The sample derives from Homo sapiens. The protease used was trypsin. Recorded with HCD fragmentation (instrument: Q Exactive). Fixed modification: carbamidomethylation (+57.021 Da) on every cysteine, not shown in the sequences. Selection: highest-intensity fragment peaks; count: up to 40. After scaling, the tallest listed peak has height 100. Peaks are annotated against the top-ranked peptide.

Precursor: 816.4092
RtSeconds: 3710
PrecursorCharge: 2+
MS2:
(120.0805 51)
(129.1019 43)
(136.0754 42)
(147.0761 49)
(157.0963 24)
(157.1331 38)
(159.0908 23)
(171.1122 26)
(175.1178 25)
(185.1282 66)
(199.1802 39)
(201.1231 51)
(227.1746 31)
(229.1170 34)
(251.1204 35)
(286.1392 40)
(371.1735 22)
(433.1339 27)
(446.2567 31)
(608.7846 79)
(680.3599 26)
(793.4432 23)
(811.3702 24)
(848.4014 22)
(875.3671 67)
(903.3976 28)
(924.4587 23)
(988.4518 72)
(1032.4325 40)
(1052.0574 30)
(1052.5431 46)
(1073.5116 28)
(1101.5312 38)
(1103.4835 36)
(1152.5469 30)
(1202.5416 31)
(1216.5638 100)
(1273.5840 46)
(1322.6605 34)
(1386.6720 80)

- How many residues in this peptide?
  Its length is 15 residues.

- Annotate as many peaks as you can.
  147.08 y2+ +AG, 185.13 b2+ +IA, 875.37 b7+, 988.45 b8+ +L, 1101.53 b9+ +I, 1216.56 b10+ +D, 608.78 b10++, 1386.67 b12+ +IG, 811.37 b7-CH4SO+, 924.46 b8-CH4SO+, 157.13 a2+, 286.14 int. DIG, 136.08 imm(Y)

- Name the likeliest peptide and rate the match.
  IAEYM[Oxidation]NHLIDIGVAG
Est. probability: 0.99

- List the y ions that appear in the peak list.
  y2.